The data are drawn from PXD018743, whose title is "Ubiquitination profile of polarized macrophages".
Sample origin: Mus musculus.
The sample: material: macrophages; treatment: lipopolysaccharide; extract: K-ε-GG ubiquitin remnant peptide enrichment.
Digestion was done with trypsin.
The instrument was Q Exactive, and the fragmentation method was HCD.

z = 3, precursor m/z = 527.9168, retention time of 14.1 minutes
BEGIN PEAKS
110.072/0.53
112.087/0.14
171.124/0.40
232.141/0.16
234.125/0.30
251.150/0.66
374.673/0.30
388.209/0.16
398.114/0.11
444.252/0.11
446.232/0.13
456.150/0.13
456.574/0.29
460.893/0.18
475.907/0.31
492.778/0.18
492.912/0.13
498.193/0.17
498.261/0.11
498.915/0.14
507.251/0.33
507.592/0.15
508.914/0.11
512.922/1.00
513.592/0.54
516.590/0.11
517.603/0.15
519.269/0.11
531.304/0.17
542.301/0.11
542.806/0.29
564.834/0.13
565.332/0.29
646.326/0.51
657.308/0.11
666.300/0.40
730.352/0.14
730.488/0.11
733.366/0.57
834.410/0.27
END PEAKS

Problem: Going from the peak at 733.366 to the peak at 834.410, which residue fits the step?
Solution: Gap: 101.044 | Match: threonine (T) | Residue mass: 101.048

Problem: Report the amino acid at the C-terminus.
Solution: R (arginine).

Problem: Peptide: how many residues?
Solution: It contains 13 residues.

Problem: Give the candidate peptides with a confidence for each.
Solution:
- LHHSASDTSDK[GG]NR, 99%

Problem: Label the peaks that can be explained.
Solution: 110.072 is imm(H), 112.087 is imm(R-17), 251.150 is b2, 374.673 is b7^2+, 388.209 is b3, 531.304 is y3, 646.326 is y4, 666.300 is y11^2+, 733.366 is y5, 834.410 is y6

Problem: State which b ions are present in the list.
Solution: b2, b3 and b7.

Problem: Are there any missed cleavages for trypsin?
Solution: The peptide contains none.

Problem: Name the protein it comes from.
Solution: Rho GTPase-activating protein 15 (Arhgap15, Q811M1), residues 244 to 256.

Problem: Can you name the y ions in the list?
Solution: y3, y4, y5, y6 and y11.